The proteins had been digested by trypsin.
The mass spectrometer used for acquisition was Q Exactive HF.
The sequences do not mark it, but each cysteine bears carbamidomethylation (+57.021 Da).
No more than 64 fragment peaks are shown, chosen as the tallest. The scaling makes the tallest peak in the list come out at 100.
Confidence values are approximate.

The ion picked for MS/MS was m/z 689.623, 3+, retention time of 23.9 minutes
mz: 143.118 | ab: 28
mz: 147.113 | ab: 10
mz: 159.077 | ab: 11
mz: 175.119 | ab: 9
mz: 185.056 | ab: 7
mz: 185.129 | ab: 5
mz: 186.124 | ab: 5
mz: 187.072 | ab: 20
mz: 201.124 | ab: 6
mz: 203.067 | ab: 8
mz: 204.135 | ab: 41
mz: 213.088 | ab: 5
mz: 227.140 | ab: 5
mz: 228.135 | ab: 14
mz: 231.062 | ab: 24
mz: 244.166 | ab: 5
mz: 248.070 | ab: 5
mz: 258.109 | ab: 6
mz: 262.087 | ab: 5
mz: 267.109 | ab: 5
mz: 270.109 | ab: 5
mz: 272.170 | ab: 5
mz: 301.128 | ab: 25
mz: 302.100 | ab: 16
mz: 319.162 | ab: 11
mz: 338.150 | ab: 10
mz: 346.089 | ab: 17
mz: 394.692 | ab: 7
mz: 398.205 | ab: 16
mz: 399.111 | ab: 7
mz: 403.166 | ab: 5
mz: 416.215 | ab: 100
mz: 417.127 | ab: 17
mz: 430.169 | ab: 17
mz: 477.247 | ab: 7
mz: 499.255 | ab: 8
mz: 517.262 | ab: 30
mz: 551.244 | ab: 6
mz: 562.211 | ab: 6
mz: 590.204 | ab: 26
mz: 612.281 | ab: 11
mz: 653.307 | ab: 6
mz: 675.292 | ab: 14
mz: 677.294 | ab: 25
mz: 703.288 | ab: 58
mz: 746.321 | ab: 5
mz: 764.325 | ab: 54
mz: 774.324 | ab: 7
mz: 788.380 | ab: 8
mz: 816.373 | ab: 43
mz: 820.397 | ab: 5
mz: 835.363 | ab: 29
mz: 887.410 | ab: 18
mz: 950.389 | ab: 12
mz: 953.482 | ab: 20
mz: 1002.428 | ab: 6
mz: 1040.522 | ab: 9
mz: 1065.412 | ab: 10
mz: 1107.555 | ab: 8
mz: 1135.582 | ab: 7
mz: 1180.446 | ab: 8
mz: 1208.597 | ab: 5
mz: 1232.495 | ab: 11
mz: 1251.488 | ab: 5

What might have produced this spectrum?
YHECLLADDDASCTPDGK, 99%

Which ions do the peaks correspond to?
147.113 is y1; 204.135 is y2; 319.162 is y3; 416.215 is y4; 517.262 is y5; 677.294 is y6; 764.325 is y7; 835.363 is y8; 950.389 is y9; 1065.412 is y10; 1180.446 is y11; 1251.488 is y12; 301.128 is b2; 430.169 is b3; 590.204 is b4; 703.288 is b5; 816.373 is b6; 887.410 is b7; 1002.428 is b8; 1232.495 is b10; 186.124 is y2-H2O; 398.205 is y4-H2O; 499.255 is y5-H2O; 746.321 is y7-H2O; 562.211 is a4; 675.292 is a5; 788.380 is a6; 159.077 is AS internal; 185.129 is LA internal; 187.072 is AD internal; 203.067 is DD-CO internal; 213.088 is PD internal; 231.062 is DD internal; 248.070 is SC internal; 262.087 is CT internal; 267.109 is HE internal; 270.109 is PDG internal; 302.100 is ADD internal; 346.089 is DDD internal; 403.166 is ECL internal; 417.127 is ADDD internal

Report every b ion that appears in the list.
b2, b3, b4, b5, b6, b7, b8 and b10.